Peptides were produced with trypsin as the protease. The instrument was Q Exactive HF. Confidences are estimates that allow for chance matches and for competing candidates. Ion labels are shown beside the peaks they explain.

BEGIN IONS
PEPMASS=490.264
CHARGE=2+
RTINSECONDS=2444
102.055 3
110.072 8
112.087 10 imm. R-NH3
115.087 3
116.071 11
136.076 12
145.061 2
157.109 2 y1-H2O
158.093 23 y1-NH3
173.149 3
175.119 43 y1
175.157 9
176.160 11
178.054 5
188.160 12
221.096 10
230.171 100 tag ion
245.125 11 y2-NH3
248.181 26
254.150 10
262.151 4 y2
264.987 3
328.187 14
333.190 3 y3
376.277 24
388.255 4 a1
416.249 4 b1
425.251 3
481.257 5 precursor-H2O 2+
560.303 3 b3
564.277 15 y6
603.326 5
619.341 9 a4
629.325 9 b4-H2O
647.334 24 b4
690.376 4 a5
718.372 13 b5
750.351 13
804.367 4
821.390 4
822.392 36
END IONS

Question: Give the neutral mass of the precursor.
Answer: The m/z less the proton mass (1.00728), all multiplied by 2, is 978.513 Da.

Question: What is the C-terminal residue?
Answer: Arginine, R.

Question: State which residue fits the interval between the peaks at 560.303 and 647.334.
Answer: The spacing of 87.031 matches serine (S), whose residue mass is 87.032.

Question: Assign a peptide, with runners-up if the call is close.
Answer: (+229.16)-WSGSASR (0.95)

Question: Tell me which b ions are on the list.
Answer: b1, b3, b4 and b5.

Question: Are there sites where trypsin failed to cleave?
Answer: No missed sites.

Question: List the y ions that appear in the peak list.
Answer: y1, y2, y3 and y6.